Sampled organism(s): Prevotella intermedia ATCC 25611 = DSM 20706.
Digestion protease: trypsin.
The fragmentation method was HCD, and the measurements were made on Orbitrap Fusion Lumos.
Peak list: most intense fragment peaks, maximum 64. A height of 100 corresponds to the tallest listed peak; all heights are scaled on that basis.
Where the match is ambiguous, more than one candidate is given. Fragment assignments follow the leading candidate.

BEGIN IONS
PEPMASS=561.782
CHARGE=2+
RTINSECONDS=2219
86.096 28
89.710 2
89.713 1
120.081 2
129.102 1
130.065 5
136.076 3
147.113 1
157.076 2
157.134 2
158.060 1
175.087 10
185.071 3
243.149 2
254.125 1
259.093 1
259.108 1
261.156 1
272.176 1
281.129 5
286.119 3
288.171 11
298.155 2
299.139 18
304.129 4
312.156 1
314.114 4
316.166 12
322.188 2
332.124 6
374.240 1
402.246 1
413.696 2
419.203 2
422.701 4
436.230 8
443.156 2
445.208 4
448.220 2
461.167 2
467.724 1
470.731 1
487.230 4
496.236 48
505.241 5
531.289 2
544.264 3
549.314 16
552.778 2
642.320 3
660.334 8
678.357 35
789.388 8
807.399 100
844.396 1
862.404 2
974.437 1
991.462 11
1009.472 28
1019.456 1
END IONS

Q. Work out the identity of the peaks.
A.
- 322.188: y2
- 436.230: y3
- 549.314: y4
- 678.357: y5
- 807.399: y6
- 1009.472: y7
- 505.241: y7^2
- 316.166: b2
- 445.208: b3
- 419.203: y3-17
- 789.388: y6-18
- 991.462: y7-18
- 496.236: y7-18^2
- 298.155: b2-18
- 470.731: b7-17^2
- 288.171: a2
- 552.778: precursor-18^2
- 259.093: int EE
- 304.129: int W[+15.9949]E-28
- 314.114: int W[+15.9949]E-18
- 332.124: int W[+15.9949]E
- 443.156: int W[+15.9949]EE-18
- 461.167: int W[+15.9949]EE
- 86.096: imm(L/I)
- 120.081: imm(F)

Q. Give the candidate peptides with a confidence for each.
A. IW[+15.9949]EELNRF - strong

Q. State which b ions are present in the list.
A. b2 and b3.

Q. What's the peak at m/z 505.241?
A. m/z 505.241 corresponds to y7^2, i.e. the last 7 residues (WEELNRF), charge 2+.